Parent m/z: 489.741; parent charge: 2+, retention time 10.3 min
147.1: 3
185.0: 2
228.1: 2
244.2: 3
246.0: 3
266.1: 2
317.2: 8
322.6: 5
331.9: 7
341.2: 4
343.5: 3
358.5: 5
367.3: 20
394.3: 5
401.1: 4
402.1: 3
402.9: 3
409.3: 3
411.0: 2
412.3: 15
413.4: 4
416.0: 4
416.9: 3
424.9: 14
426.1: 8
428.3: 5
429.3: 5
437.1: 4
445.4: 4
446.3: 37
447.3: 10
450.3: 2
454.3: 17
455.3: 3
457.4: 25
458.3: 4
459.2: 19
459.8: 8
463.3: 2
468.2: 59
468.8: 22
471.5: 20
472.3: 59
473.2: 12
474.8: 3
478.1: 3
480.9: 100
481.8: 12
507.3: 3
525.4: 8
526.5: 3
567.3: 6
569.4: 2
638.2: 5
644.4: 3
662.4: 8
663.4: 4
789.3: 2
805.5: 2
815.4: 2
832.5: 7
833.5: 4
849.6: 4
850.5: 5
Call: (carb)-SDAHIAGHK, probability 0.85
Modified residues: carbamylation on the N-terminus; Chemical formula: C40H63N15O14; Theoretical neutral mass: 977.4679 Da; From protein: Heme-degrading monooxygenase HmoA (hmoA, O31534); Location: 69-77; Observed mass: 977.467 Da; Residues the ladder does not order: G7-H8
Labelled peaks:
147.1,y1
228.1,b2-18
246.0,b2
317.2,b3
341.2,y3
367.3,y7^2+
412.3,y4
413.4,y4 isotope
424.9,y8^2+
454.3,b4
455.3,b4 isotope
480.9,p-18^2+
525.4,y5
526.5,y5 isotope
567.3,b5
644.4,y6-18
662.4,y6
663.4,y6 isotope
832.5,b8
833.5,b8 isotope

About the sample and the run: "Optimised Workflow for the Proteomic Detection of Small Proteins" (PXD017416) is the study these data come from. Origin (species): Bacillus subtilis subsp. subtilis str. 168. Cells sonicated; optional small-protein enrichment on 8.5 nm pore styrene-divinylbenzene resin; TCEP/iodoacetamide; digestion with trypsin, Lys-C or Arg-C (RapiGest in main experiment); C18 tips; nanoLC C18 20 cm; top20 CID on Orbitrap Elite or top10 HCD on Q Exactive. The sample: strain: 168 trp+; material: cells; extract: Lys-C digest; method: LTQ Orbitrap Elite, CID. Cleavage enzyme: trypsin. Fragmentation was carried out by CID. Low-resolution MS/MS; allow 0.5 m/z on fragment masses.